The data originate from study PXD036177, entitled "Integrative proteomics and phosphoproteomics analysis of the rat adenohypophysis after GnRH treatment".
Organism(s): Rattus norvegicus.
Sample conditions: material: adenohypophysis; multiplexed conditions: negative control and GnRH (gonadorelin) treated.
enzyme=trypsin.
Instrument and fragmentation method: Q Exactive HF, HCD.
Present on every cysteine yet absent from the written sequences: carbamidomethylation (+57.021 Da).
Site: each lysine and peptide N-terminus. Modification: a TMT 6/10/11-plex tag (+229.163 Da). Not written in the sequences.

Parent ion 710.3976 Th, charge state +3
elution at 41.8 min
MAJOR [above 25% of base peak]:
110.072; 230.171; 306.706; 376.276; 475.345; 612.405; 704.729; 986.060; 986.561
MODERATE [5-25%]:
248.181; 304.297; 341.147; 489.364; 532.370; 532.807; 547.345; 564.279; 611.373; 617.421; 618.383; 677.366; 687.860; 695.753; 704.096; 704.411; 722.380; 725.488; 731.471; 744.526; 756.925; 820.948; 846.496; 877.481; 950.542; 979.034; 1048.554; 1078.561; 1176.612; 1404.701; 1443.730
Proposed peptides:
1) FAVALDSDQNNIHVK	very strong, 99%
PTMs: only the fixed ones
Calculated mass: 2128.1682 Da
Explained intensity: 55%
Bonds covered: 10 of 14
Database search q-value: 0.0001
Protein: Transcription elongation factor SPT5 (Supt5h, A0A8I5ZR84)
Location: 582-596
Taxon: Rattus norvegicus
Neutral mass: 2128.171 Da
Peak identities:
* 376.28 = y1+
* 612.41 = y3+
* 230.17 = intact tag
* 475.35 = y2+
* 110.07 = H immonium
* 704.73 = parent-NH3+++
* 306.71 = y3++
* 846.50 = b6+
* 618.38 = b4+
* 547.35 = b3+
* 1048.55 = b8+
* 731.47 = b5+
* 532.81 = y7-NH3++
* 725.49 = y4+
* 1176.61 = b9+
* 1404.70 = b11+